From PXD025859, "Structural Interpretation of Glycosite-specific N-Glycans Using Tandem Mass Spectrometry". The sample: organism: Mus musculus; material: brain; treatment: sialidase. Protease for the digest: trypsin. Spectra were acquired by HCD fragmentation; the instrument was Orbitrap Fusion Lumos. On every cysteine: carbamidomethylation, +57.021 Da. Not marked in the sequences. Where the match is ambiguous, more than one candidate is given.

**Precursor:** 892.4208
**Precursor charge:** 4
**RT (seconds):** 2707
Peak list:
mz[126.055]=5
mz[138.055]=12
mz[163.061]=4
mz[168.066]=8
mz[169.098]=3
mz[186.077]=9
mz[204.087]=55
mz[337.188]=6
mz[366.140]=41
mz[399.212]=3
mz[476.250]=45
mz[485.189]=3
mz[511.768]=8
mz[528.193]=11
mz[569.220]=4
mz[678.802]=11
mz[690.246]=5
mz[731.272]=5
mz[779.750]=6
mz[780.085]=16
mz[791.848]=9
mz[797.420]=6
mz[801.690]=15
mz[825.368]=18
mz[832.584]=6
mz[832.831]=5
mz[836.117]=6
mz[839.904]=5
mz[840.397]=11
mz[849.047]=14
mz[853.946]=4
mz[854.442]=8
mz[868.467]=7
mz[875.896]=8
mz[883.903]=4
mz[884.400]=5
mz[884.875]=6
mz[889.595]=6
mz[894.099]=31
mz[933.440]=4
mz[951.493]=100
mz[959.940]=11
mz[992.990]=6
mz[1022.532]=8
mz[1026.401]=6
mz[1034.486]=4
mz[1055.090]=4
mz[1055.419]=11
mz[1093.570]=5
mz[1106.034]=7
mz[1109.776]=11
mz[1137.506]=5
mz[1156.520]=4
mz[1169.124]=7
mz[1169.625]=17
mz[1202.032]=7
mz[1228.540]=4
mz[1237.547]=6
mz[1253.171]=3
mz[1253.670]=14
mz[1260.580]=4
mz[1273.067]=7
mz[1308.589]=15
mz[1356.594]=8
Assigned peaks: 169.098 (int PA), 337.188 (int PAPA), 399.212 (y9^2+), 476.250 (y11^2+), 485.189 (int PEQ(deam)E), 511.768 (y12^2+), 678.802 (b13^2+), 791.848 (b15^2+), 797.420 (y9), 854.442 (y10), 875.896 (b17^2+), 951.493 (y11), 959.940 (b19^2+), 992.990 (y22^2+), 1022.532 (y12), 1093.570 (y13), 1106.034 (y24^2+), 1137.506 (b22^2+), 1202.032 (b23^2+), 1228.540 (b12), 1237.547 (b24^2+), 1273.067 (b25^2+), 1308.589 (b26^2+), 1356.594 (b13)
Candidate sequences:
- AEPEKSEGAAEEQPEPAPAPEQ(deam)EAAAPGPAAGGEAPK (0.85)
- other (0.15)
Molecular formula: C151H232N40O60
Theoretical neutral mass: 3565.6332 Da
Share of listed intensity explained: 42%
Cleavages seen: 12 of 36
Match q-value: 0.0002
Order not fixed by the main ion series: A1-E12, P14-E15, P16-A17, P18-A19, P20-Q22, P29-K37